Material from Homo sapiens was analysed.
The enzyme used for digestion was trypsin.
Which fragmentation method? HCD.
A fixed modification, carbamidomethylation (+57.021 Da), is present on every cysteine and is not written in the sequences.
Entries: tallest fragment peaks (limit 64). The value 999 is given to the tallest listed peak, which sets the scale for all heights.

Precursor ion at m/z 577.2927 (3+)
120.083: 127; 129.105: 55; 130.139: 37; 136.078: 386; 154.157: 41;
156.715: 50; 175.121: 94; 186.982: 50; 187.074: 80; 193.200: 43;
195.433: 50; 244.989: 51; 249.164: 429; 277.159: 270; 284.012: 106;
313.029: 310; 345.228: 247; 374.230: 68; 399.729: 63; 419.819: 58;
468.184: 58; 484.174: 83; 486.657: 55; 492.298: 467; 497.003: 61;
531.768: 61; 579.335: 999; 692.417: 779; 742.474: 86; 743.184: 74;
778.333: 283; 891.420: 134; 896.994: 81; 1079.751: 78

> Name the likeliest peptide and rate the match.
  LYEGEADIM[Oxidation]ISFAVR: 99%

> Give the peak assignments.
m/z 120.083: imm. F
m/z 136.078: imm. Y
m/z 175.121: y1
m/z 187.074: internal EG
m/z 249.164: a2
m/z 277.159: b2
m/z 345.228: y3
m/z 492.298: y4
m/z 579.335: y5
m/z 692.417: y6
m/z 778.333: b7
m/z 891.420: b8